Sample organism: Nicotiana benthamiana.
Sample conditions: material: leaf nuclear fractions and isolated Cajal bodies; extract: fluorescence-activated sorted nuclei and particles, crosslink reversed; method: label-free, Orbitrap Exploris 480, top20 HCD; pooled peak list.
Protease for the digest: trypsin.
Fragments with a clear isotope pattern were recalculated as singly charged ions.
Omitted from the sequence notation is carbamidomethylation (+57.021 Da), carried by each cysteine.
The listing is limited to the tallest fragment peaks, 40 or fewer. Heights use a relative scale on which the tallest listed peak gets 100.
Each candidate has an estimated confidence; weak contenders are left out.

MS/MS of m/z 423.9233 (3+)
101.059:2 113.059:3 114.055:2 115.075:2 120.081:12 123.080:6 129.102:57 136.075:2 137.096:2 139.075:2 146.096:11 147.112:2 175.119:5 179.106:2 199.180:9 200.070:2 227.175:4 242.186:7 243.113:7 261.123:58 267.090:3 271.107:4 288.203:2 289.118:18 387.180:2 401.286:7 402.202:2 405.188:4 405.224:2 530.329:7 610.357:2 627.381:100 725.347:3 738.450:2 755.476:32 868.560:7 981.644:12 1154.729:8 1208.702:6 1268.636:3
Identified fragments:
y1 +R 175.12
y2 +L 288.20
y3 +L 401.29
y4 +E 530.33
y5 +P 627.38
y6 +K 755.48
y7 +L 868.56
y8 +L 981.64
b2 +[Delta:H(2)C(2)]-DF 289.12
b3 +L 402.20
y5-NH3 610.36
y6-NH3 738.45
b2-H2O 271.11
a1 114.06
a2 261.12
internal LL-CO 199.18
internal LL 227.18
internal LK 242.19
F immonium 120.08
Top hit: [Delta:H(2)C(2)]-DFLLKPELLR
Confidence: 0.75
Competing matches: none close